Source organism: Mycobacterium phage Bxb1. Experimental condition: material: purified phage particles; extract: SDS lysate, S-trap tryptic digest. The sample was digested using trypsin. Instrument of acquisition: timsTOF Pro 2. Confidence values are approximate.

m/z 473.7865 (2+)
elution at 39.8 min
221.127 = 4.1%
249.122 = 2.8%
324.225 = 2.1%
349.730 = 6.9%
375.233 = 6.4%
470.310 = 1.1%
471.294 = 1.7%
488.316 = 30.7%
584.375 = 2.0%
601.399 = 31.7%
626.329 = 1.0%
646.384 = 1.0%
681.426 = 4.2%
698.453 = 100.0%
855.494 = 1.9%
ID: TFPLITVR
Match probability: 0.99
Other possibilities: none found
Chemical formula: C45H75N11O11
Monoisotopic mass: 945.5648 Da
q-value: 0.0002
From protein: Tail terminator (18, Q9B0A3)
Assigned peaks:
m/z 221.127: a2
m/z 249.122: b2
m/z 324.225: internal-PLI
m/z 349.730: y6 2+
m/z 375.233: y3
m/z 470.310: y4-H2O
m/z 471.294: y4-NH3
m/z 488.316: y4
m/z 584.375: y5-NH3
m/z 601.399: y5
m/z 681.426: y6-NH3
m/z 698.453: y6